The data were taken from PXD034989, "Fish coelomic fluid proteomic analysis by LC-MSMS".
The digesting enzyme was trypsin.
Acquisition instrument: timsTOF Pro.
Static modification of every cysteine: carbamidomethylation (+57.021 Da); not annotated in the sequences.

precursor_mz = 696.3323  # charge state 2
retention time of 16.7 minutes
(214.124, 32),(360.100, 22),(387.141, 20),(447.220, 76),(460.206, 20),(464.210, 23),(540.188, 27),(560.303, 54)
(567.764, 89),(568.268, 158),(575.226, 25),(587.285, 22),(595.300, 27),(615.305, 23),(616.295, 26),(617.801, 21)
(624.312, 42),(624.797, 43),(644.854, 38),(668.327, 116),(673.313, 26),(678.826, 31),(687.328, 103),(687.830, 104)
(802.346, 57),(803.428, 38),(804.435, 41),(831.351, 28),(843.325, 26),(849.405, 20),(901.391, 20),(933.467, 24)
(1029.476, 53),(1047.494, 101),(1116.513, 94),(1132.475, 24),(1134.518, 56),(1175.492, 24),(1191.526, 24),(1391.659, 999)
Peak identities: y4 at 447.220; y5 +L at 560.303; y7 +DK at 803.428; y9 +DE at 1047.494; y10 +S at 1134.518; y10^2+ at 567.764; y11^2+ +L at 624.312; b5 at 460.206; y9-H2O at 1029.476; y10-H2O at 1116.513; y11-H2O^2+ at 615.305; precursor-H2O^2+ at 687.328; precursor-NH3^2+ at 687.830; precursor at 1391.659
Peptide call: GSLSDEDKLDNAK - 0.99
Modified residues: none
Chemical formula: C56H94N16O25
Monoisotopic mass: 1390.6576 Da
Matched intensity: 66%
Cleavages seen: 7 of 12
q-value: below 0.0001
Neutral mass: 1390.650 Da